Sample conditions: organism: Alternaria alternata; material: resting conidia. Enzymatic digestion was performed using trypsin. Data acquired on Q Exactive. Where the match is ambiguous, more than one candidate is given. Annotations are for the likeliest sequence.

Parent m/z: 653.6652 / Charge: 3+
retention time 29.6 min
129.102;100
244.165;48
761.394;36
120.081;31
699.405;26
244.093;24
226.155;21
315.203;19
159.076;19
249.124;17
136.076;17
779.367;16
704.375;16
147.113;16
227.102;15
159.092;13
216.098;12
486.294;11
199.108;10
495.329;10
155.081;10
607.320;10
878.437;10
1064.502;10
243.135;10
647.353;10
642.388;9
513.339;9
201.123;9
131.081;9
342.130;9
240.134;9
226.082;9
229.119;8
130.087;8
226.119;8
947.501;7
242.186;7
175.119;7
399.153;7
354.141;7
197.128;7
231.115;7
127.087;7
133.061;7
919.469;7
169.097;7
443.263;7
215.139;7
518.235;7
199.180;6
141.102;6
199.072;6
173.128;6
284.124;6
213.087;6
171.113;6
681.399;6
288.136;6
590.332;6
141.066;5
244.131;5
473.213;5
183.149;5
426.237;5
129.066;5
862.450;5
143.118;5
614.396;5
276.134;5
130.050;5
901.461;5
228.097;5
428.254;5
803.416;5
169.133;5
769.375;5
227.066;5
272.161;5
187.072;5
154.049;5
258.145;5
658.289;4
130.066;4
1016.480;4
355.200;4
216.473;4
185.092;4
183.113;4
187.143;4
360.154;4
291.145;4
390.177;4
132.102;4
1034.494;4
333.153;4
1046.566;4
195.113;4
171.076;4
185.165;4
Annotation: y1+ +K 147.113, y2+ +P 244.165, y3+ +A 315.203, y4+ +Q 443.263, y5+ +F 590.332, y6+ +G 647.353, y7+ +G 704.375, y8+ +G 761.394, y9+ +T 862.450, y10+ +G 919.469, y11+ +D 1034.494, b2+ +TG 159.076, b3+ +L 272.161, b5+ +KL 513.339, b6+ +E 642.388, b7+ +G 699.405, y1-H2O+ 129.102, y1-NH3+ 130.087, y2-H2O+ 226.155, y4-NH3+ 426.237, y10-H2O+ 901.461, y11-H2O+ 1016.480, b2-H2O+ 141.066, b5-H2O+ 495.329, b7-H2O+ 681.399, a2+ 131.081, GTG internal 216.098, EGP internal 284.124, PED internal 342.130, GGFQ internal 390.177, GPED internal 399.153, KLEG internal 428.254, F immonium 120.081
Possible sequences: {"TGLKLEGPEDGTGGGFQAPK": "99%"}
Elemental formula: C85H135N23O30
Precursor mass error: -0.4 ppm
Matched intensity: 51%
Backbone bonds with an ion: 16 of 19
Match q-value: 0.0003
Measured neutral mass: 1957.974 Da
Stretches of unproven order: T1-G2, K4-L5, P8-E9